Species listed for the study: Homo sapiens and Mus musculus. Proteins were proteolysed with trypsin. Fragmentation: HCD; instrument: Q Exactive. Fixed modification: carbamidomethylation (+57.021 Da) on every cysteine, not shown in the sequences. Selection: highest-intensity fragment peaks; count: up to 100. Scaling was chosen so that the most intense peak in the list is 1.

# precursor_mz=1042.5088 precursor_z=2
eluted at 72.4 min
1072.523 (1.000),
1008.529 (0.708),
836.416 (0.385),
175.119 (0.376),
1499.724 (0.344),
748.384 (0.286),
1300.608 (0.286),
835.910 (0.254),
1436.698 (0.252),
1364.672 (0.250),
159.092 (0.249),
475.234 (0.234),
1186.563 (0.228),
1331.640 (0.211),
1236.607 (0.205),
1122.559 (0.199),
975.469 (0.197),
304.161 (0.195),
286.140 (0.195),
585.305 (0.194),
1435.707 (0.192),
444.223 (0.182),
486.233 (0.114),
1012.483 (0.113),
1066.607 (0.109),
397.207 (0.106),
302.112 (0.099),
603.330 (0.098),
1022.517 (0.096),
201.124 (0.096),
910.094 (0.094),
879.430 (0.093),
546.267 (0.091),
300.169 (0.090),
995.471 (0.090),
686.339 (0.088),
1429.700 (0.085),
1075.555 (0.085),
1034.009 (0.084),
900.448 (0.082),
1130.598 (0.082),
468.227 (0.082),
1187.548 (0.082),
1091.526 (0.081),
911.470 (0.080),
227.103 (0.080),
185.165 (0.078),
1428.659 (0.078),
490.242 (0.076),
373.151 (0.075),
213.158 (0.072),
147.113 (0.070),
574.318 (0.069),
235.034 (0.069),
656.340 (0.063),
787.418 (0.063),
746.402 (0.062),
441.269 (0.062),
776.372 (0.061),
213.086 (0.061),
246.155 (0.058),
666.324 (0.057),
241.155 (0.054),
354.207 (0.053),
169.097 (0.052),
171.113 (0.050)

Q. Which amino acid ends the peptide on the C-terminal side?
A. R = arginine.

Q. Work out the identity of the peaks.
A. {"175.119": "y1 +R", "304.161": "y2 +E", "490.242": "y3 +W", "603.330": "y4 +L", "975.469": "y7 +PQM[+15.9949]", "1072.523": "y8 +P", "1186.563": "y9 +N", "1300.608": "y10 +N", "1428.659": "y11 +Q", "1499.724": "y12 +A", "171.113": "b2 +VA", "286.140": "b3 +D", "585.305": "b5 +WL", "656.340": "b6 +A", "1012.483": "b9 +QNN", "911.470": "y7-CH4SO", "1008.529": "y8-CH4SO", "1236.607": "y10-CH4SO", "1364.672": "y11-CH4SO", "1435.707": "y12-CH4SO", "995.471": "b9-NH3", "1091.526": "b10-H2O", "373.151": "internal ADW", "486.233": "internal ADWL", "159.092": "immonium W", "1436.698": "y12-CH4SO iso1"}

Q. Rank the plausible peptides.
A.
  VADWLAQNNPPQM[+15.9949]LWER, 99%